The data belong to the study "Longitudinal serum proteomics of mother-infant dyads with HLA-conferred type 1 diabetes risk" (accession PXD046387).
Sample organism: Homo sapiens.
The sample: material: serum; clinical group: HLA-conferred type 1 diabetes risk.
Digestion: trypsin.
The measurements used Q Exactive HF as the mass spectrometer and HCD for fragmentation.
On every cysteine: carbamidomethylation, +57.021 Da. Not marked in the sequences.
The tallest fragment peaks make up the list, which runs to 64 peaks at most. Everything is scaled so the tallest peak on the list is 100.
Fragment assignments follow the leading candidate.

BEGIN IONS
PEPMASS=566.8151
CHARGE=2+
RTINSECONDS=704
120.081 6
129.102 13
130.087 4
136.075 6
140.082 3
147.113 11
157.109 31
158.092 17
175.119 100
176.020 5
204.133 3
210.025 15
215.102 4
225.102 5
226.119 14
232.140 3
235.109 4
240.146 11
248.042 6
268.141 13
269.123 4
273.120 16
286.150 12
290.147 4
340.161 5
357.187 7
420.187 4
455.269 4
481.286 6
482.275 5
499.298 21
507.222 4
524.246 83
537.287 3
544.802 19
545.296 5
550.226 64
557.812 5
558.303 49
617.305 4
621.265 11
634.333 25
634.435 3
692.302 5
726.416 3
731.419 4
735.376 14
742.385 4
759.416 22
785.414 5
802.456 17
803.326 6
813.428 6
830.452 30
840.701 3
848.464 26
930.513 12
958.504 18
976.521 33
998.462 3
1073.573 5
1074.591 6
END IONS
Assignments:
y1 175.119
y5 634.333
y6 735.376
y7 848.464
y8 976.521
b4 499.298
b6 759.416
b7 830.452
b8 958.504
y1-18 157.109
y1-17 158.092
y2-17 286.150
y3-17 357.187
y5-17 617.305
b2-17 268.141
b4-18 481.286
b4-17 482.275
b6-17 742.385
b7-17 813.428
a6 731.419
a7 802.456
a8 930.513
p-18(2+) 557.812
p-17(2+) 558.303
internal YA 235.109
immonium Y 136.075
Leading candidate: RQLTPYAQR
How sure: 0.99
Elemental formula: C49H81N17O14
Monoisotopic mass: 1131.6149 Da
Precursor error: +0.7 ppm
Backbone bonds with an ion: 7 of 8
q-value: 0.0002
Protein match: Apolipoprotein A-IV (APOA4, P06727)
Position in protein: 155-163
Order taken from the database: P5-Y6